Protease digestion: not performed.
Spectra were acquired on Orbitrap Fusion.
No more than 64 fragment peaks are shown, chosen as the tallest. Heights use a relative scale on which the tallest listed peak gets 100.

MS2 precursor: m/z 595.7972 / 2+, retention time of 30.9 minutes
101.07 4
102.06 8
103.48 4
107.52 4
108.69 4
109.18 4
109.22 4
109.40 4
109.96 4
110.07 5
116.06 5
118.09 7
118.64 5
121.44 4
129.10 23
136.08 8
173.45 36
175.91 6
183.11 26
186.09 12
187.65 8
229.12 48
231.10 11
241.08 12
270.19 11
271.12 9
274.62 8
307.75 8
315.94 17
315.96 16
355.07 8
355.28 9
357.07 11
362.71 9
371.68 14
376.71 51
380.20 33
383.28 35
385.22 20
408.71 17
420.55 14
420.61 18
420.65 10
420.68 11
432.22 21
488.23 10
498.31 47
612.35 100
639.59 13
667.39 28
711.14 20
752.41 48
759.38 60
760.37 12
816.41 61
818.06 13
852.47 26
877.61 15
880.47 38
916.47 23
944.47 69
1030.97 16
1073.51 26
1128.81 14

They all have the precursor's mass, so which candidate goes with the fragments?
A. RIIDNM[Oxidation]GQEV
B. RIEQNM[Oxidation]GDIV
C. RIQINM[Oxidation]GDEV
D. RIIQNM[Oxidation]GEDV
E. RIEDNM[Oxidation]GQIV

A. A count of matched b and y ions gives 11 for A, 3 for B, 4 for C, 4 for D and 3 for E.

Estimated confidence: secure
Labelled peaks: 118.09: y1+, 270.19: b2+, 383.28: b3+, 498.31: b4+, 612.35: b5+, 759.38: b6+, 380.20: b6++, 816.41: b7+, 408.71: b7++, 944.47: b8+, 1073.51: b9+, 229.12: y2-H2O+, 371.68: b6-NH3++, 752.41: b7-CH4SO+, 880.47: b8-CH4SO+, 355.28: a3+, 916.47: a8+, 186.09: int. GQ, 101.07: Q immonium, 102.06: E immonium